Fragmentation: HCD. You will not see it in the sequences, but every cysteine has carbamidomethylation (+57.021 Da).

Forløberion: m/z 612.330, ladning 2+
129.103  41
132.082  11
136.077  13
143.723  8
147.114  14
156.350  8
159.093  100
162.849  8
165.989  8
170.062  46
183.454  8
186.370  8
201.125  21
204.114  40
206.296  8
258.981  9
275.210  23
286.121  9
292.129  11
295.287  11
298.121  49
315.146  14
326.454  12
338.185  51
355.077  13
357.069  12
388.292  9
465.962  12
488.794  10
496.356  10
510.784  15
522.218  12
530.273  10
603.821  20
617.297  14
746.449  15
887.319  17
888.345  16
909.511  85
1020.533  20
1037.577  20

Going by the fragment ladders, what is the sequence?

Converting the precursor at m/z 612.330 (2+) to neutral mass gives 1222.645 Da.

The y ladder begins at 19.018 (water plus a proton) and is read from the C-terminus:
y1 147.114: +128.096 = K
y2 275.210: +128.096 = K
y3 388.292: +113.082 = L/I
y? 746.449: +358.157 = residues not identified by this step
y? 909.511: +163.062 = Y
y? 1037.577: +128.066 = Q
Step from the final y ion to the whole peptide (MH+): 186.08 = W

These singly charged ions give only part of the sequence: WQY<358.157>LKK. Mass does not tell L from I, so L stands for either.

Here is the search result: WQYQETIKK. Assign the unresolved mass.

QET weighs 358.149, for the gap of 358.157.
Its calculated mass is 1222.635 Da, and the precursor gives 1222.645.

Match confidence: high
Explained peaks: 129.103: y1-H2O, 136.077: imm. Y, 147.114: y1, 159.093: imm. W, 275.210: y2, 292.129: QY internal, 298.121: b2-NH3, 315.146: b2, 388.292: y3, 510.784: y8-NH3²⁺, 530.273: b8-H2O²⁺, 603.821: precursor-NH3²⁺, 746.449: y6, 909.511: y7, 1020.533: y8-NH3, 1037.577: y8